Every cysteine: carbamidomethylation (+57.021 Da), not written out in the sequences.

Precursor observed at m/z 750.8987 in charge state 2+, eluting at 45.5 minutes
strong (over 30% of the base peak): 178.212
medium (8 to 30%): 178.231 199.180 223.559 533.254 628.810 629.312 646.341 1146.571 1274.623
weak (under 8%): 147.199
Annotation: y4 (533.254), y5 (646.341), y8 (1146.571), y9 (1274.623), y5-NH3 (629.312), y9-H2O²⁺ (628.810), a2 (199.180)
Putative peptide: LLQEK(gg)ELQEEK [90%]
Modifications: a diglycine remnant of ubiquitin on K5
Formula: C64H109N17O24
Calculated monoisotopic mass: 1499.7831 Da
Mass error: -0.2 ppm
Explained intensity: 43%
Bonds covered: 4 of 10
Species: Homo sapiens
Measured neutral mass: 1499.783 Da
Stretches of unproven order: E4-E6, Q8-K11

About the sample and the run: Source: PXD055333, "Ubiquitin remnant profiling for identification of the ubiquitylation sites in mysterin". Sample species: Homo sapiens. The digesting enzyme was trypsin. Tandem mass spectra were obtained on Orbitrap Fusion Lumos by means of HCD fragmentation.